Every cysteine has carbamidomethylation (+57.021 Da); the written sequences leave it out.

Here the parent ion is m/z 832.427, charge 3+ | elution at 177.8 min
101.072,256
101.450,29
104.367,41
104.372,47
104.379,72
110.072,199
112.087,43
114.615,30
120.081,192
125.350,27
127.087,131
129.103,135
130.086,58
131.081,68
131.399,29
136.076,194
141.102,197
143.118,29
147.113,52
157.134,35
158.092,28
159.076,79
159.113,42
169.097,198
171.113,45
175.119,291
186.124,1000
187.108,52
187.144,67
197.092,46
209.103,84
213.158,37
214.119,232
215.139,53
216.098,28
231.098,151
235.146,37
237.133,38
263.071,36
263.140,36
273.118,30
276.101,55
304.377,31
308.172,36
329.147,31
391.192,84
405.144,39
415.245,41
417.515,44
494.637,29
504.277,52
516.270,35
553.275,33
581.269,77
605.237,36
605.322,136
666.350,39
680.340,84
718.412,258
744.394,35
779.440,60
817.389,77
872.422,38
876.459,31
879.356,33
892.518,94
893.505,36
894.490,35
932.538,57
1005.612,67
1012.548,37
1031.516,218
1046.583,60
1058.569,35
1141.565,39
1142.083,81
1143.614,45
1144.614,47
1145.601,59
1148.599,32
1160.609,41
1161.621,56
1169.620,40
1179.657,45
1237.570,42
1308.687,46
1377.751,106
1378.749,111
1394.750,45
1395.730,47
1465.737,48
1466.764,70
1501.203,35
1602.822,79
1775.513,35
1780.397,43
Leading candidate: NVSDGIAHVHASFNNTIITITDR (prob. 99%)
Modifications: none
Chemical formula: C107H171N33O36
Explained intensity: 41%
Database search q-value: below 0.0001
Protein match: Small ribosomal subunit protein uS11 (rpsK, Q7WR99)
Residues whose order the peaks leave open: N1-V2, S3-V9, S12-F13, T16-I17, T21-D22
Fragment matches:
- immonium H, 110.072
- immonium R-17, 112.087
- immonium F, 120.081
- y1-17, 158.092
- y1, 175.119
- a2, 186.124
- b2-17, 197.092
- b2, 214.119
- y2-17, 273.118
- internal AHV, 308.172
- y3, 391.192
- y4, 504.277
- y5, 605.322
- y6, 718.412
- y8, 932.538
- y9, 1046.583
- y21^2, 1141.565
- y10-17, 1143.614
- y10-17+i, 1144.614
- y10, 1160.609
- y10+i, 1161.621
- y12, 1394.750
- y13, 1465.737
- y14, 1602.822

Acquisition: This one is from Bordetella bronchiseptica. The sample: material: cells; medium: Stainer-Scholte medium. The proteins underwent trypsin digestion. Instrument | Q Exactive.